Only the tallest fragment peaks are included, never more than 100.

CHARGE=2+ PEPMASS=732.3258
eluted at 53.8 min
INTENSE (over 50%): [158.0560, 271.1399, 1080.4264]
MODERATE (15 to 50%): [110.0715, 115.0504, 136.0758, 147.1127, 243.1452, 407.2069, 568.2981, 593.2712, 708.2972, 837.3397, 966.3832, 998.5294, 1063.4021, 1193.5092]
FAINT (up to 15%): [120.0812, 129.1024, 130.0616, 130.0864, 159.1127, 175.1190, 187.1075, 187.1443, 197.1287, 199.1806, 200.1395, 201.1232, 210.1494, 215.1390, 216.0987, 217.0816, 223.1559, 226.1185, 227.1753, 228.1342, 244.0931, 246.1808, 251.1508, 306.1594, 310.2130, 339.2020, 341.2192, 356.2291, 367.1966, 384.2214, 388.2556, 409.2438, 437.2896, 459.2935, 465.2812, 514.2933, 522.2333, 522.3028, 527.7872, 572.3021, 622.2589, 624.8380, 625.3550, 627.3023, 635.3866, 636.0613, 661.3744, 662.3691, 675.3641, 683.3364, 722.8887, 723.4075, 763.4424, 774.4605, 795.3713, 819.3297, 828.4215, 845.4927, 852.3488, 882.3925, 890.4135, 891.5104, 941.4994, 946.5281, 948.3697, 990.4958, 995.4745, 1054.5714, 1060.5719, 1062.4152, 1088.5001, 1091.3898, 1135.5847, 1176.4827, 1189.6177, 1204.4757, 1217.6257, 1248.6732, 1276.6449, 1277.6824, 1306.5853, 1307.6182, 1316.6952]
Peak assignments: 175.1190 = y1 +R, 306.1594 = y2 +M, 407.2069 = y3 +T, 522.2333 = y4 +D, 593.2712 = y5 +A, 708.2972 = y6 +D, 837.3397 = y7 +E, 966.3832 = y8 +E, 1080.4264 = y9 +N, 1193.5092 = y10 +I, 1306.5853 = y11 +I, 158.0560 = b1 +[Carbamyl]-N, 271.1399 = b2 +I, 384.2214 = b3 +I, 819.3297 = y7-H2O, 948.3697 = y8-H2O, 1062.4152 = y9-H2O, 1063.4021 = y9-NH3, 1176.4827 = y10-NH3, 367.1966 = b3-NH3, 130.0616 = a1, 243.1452 = a2, 356.2291 = a3, 199.1806 = int. II-CO, 200.1395 = int. IN-CO, 216.0987 = int. NE-CO, 217.0816 = int. DT, 227.1753 = int. II, 228.1342 = int. IN, 244.0931 = int. NE, 341.2192 = int. IIN
Top hit: [Carbamyl]-NIINEEDADTMR - confident, 99%
Formula: C57H94N18O25S
Error: +0.8 ppm
Share of listed intensity explained: 56%
Bond coverage: 11 of 11
Protein match: Remodeling and spacing factor 1 (RSF1, Q96T23)
Taxon: Homo sapiens
Precursor neutral mass: 1462.637 Da
Stretches of unproven order: none

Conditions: organism=Homo sapiens. Enzyme used for proteolysis: trypsin. The fragmentation method was HCD.